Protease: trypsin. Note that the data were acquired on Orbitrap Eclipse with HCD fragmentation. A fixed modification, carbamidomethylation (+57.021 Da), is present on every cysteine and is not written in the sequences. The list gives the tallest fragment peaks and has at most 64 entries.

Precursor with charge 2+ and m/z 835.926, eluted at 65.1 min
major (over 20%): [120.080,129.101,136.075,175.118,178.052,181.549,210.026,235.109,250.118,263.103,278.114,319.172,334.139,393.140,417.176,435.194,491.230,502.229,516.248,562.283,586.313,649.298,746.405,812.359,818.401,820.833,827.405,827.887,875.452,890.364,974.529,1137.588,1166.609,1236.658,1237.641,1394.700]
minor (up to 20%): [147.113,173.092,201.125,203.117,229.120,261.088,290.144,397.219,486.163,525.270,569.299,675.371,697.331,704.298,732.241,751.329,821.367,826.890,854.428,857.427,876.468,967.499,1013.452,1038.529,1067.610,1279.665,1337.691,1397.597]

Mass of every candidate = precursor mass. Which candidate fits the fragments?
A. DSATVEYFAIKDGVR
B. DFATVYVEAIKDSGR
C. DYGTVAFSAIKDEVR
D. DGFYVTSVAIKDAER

B; DFATVYVEAIKDSGR. b and y ions with a match: 1 for A, 16 for B, 1 for C and 1 for D.

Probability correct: 0.99
Peak identities: y1 at 175.118, y3 at 319.172, y5 at 562.283, y6 at 675.371, y7 at 746.405, y8 at 875.452, y9 at 974.529, y10 at 1137.588, y10^2 at 569.299, y11 at 1236.658, y12 at 1337.691, b2 at 263.103, b3 at 334.139, b4 at 435.194, b6 at 697.331, b11 at 1237.641, b4-H2O at 417.176, b5-H2O at 516.248, a2 at 235.109, precursor-NH3^2 at 827.405, internal-AT at 173.092, internal-TV at 201.125, internal-VE at 229.120, imm(F) at 120.080, imm(Y) at 136.075
Likely co-fragmented peptide: NYDIGAALDTIQYSK, 2+, precursor 836.42. Ions: y1 at 147.113, b2 at 278.114, b3 at 393.140, b8 at 818.401, y7 at 854.428, y11 at 1166.609